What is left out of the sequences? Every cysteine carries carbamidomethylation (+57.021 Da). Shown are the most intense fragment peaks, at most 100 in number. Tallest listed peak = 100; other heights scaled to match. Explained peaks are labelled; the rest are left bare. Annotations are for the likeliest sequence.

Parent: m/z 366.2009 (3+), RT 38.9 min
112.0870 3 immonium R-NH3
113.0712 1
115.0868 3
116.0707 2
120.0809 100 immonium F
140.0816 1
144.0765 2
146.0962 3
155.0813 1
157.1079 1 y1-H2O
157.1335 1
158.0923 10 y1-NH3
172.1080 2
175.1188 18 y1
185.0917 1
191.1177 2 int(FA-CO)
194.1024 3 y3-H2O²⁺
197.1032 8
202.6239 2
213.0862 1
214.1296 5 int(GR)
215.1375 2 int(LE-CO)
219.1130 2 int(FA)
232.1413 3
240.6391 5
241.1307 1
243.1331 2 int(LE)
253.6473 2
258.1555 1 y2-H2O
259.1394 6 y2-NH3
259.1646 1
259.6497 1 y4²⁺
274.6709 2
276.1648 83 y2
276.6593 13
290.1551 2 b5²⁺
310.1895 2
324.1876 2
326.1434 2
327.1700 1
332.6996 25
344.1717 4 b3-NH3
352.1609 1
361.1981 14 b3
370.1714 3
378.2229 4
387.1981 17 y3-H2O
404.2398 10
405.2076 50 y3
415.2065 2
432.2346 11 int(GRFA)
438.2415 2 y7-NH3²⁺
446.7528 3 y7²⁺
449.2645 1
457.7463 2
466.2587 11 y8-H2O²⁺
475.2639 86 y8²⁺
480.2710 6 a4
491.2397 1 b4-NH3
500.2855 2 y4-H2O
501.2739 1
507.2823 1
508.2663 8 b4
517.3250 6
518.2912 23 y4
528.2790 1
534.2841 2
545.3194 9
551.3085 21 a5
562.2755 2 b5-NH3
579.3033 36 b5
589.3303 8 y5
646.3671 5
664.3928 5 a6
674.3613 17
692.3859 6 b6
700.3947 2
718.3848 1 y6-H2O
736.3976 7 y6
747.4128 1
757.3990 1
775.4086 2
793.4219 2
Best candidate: FGRFALETR
Confidence in the match: 99%
Not ruled out: none close
Modifications: none; Chemical formula: C50H77N15O13; Calculated monoisotopic mass: 1095.5825 Da; Backbone bonds with an ion: 8 of 8; Precursor neutral mass: 1095.581 Da; Order not fixed by the main ion series: none

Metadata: The sample is from Homo sapiens. Digestion was done with trypsin. These are HCD spectra.